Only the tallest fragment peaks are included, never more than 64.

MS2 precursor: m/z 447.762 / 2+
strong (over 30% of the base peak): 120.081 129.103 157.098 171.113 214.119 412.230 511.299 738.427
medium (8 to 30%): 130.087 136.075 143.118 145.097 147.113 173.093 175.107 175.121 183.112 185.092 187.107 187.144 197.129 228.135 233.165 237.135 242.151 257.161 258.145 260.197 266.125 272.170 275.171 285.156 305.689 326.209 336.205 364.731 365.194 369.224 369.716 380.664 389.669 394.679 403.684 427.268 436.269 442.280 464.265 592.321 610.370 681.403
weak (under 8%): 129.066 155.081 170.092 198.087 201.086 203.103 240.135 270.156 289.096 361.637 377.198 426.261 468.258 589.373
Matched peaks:
| m/z | ion |
|---|---|
| 147.113 | y1 |
| 275.171 | y2 |
| 412.230 | y3 |
| 511.299 | y4 |
| 610.370 | y5 |
| 305.689 | y5(2+) |
| 681.403 | y6 |
| 738.427 | y7 |
| 369.716 | y7(2+) |
| 157.098 | b1 |
| 214.119 | b2 |
| 285.156 | b3 |
| 130.087 | y1-NH3 |
| 258.145 | y2-NH3 |
| 129.103 | a1 |
| 257.161 | a3 |
| 129.066 | internal GA |
| 143.118 | internal AV-CO |
| 171.113 | internal AV |
| 228.135 | internal GAV |
| 237.135 | internal VH |
| 266.125 | internal HQ |
| 336.205 | internal VVH |
| 365.194 | internal VHQ |
| 464.265 | internal VVHQ |
Interpretation: (+43.01)-LGAVVHQK
Match probability: 0.90
Calculated mass: 893.5083 Da | Backbone bonds with an ion: 7 of 7 | Observed mass: 893.509 Da

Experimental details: The sample is from Arabidopsis thaliana. Sample conditions: material: seedlings; genotype: expressing LTi6b-GFP; treatment: control bait LTi6b-GFP; time: 10 days old; extract: GFP-Trap immunoprecipitation, on-bead trypsin digest. The peptides result from digestion with trypsin. Instrument: Q Exactive; fragmentation: HCD.